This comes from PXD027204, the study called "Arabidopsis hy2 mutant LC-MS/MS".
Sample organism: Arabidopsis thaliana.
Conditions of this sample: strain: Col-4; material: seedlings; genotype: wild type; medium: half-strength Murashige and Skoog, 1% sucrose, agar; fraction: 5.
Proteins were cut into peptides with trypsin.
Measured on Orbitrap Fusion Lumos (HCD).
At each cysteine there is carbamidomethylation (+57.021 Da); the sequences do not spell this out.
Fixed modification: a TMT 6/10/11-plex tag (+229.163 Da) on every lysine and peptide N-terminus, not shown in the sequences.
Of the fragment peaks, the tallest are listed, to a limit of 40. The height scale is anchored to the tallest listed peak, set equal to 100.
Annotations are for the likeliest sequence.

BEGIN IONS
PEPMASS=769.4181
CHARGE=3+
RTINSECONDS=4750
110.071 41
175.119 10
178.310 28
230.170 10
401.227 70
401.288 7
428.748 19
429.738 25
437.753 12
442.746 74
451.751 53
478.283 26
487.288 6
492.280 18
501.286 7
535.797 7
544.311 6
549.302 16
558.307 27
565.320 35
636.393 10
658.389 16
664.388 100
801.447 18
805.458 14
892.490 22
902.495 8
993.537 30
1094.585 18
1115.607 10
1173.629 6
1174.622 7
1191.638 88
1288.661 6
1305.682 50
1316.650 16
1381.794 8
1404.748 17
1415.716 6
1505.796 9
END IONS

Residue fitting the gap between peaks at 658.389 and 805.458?
The step is 147.069; phenylalanine (F) has residue mass 147.068 and matches it.

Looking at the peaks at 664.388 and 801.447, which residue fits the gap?
Between the peaks lies a gap of 137.059, matching histidine (H), for which the residue mass is 137.059.

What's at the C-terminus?
The residue is arginine (R).

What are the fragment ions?
* 110.07 = imm(H)
* 175.12 = y1
* 230.17 = cleaved tag
* 401.23 = b5 2+
* 401.29 = y3
* 442.75 = b6-H2O 2+
* 451.75 = b6 2+
* 492.28 = b7-H2O 2+
* 501.29 = b7 2+
* 549.30 = b8-H2O 2+
* 558.31 = b8 2+
* 565.32 = b3
* 636.39 = a4
* 658.39 = y6
* 664.39 = b4
* 801.45 = b5
* 805.46 = y7
* 892.49 = y8
* 902.50 = b6
* 993.54 = y9
* 1094.59 = y10
* 1115.61 = b8
* 1173.63 = y11-H2O
* 1174.62 = y11-NH3
* 1191.64 = y11
* 1288.66 = y12-NH3
* 1305.68 = y12
* 1404.75 = y13
* 1505.80 = y14

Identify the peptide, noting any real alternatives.
ATYVHTVNPTTSFGAELIR - 0.99